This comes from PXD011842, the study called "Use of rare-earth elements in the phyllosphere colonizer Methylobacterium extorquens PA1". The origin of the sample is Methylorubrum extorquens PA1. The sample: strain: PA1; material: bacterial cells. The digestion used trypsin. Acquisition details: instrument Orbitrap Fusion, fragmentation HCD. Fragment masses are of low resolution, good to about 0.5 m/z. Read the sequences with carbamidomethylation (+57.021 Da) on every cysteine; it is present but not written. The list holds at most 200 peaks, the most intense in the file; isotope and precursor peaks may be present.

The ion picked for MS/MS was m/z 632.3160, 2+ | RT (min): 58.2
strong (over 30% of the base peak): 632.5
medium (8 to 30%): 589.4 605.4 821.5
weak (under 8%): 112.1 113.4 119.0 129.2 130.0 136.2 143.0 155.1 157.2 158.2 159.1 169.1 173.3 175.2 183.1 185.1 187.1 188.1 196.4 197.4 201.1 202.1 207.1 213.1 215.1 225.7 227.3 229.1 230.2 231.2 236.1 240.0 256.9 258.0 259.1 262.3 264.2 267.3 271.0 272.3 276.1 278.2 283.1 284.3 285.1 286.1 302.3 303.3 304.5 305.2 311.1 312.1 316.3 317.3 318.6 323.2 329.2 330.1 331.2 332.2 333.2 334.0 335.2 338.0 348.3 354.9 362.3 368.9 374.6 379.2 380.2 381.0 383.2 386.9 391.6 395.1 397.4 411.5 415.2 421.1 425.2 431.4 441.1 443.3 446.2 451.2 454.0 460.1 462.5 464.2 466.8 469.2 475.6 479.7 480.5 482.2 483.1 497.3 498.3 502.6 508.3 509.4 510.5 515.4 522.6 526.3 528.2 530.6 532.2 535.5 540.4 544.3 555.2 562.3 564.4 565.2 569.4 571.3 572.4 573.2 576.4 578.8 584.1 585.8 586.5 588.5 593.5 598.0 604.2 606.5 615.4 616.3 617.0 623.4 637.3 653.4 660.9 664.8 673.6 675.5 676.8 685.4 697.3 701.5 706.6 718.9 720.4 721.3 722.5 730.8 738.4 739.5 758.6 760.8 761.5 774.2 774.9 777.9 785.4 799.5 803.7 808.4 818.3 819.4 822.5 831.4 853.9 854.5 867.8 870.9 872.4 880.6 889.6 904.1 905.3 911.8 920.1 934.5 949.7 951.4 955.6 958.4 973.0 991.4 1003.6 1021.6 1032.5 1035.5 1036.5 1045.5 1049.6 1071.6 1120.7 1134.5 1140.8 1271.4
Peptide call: DLTITDPTMTR, probability 99%
Protein match: UDP-glucose 4-epimerase (capD, A0A2N9ALR5)
Organism: Methylorubrum extorquens
Measured neutral mass: 1262.617 Da
Order not shown by the fragments: D1-L2, T8-T10
Peak annotations:
| m/z | ion |
|---|---|
| 175.2 | y1 |
| 508.3 | y4 |
| 605.4 | y5 |
| 303.3 | y5++ |
| 720.4 | y6 |
| 821.5 | y7 |
| 934.5 | y8 |
| 1035.5 | y9 |
| 229.1 | b2 |
| 330.1 | b3 |
| 544.3 | b5 |
| 509.4 | y9-H2O++ |
| 312.1 | b3-H2O |
| 425.2 | b4-H2O |
| 201.1 | a2 |
| 415.2 | a4 |
| 623.4 | p-H2O++ |
| 606.5 | y5 iso1 |
| 721.3 | y6 iso1 |
| 822.5 | y7 iso1 |
| 1036.5 | y9 iso1 |